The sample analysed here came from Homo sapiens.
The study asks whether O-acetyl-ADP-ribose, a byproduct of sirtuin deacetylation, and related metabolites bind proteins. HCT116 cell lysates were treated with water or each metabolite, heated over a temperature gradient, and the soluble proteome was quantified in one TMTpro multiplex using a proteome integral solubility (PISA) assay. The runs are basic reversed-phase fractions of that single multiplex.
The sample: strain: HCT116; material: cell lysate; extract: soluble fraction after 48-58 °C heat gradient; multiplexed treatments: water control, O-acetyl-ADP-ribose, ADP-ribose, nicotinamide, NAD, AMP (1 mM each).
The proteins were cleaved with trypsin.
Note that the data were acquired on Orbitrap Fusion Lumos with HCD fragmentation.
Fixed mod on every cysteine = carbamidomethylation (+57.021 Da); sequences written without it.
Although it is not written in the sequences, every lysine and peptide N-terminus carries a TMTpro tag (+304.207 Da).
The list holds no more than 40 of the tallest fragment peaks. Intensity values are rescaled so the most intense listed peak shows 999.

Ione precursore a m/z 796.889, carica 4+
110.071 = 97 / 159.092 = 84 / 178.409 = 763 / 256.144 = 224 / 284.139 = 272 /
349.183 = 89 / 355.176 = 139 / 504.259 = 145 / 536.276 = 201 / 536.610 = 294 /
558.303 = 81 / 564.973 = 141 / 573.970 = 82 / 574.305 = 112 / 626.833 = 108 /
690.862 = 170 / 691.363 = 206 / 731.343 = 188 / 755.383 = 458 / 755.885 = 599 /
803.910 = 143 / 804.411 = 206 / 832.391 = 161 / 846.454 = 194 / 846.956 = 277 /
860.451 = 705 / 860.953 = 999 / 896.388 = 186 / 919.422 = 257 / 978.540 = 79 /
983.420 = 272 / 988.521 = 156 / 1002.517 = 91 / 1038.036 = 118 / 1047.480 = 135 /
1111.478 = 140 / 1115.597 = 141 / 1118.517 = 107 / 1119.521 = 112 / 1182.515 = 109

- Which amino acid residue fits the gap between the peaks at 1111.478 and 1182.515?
  Peak-to-peak difference 71.037; matches alanine (A), residue mass 71.037.

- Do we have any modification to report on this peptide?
  Yes, it is modified: oxidation on M21.

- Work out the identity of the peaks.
  110.071,imm H
159.092,imm W
349.183,y(3)
355.176,int PWA
536.276,b(10)+++
536.610,b(10)+++ isotope
558.303,b(6)++
573.970,b(11)+++
574.305,b(11)+++ isotope
626.833,b(7)++
690.862,b(8)++
691.363,b(8)++ isotope
731.343,y(7)-CH4SO
755.383,b(9)++
755.885,b(9)++ isotope
803.910,b(10)++
804.411,b(10)++ isotope
832.391,y(8)-CH4SO
860.451,b(11)++
860.953,b(11)++ isotope
896.388,y(8)
919.422,y(9)-CH4SO
978.540,b(5)
983.420,y(9)
1047.480,y(10)-CH4SO
1111.478,y(10)
1115.597,b(6)
1118.517,y(11)-CH4SO
1119.521,y(11)-CH4SO isotope
1182.515,y(11)

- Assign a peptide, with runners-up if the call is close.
  CILTWHHQEPLPWAQSTGNQM[Oxidation]SSR
Confidence: firm, 99%

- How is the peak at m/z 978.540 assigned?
  That's b(5) at m/z 978.540, in other words the first 5 residues (CILTW), charge 1+.

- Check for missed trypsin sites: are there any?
  Zero.

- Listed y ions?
  y3, y8, y9, y10 and y11.

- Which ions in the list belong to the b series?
  b5, b6, b7, b8, b9, b10 and b11.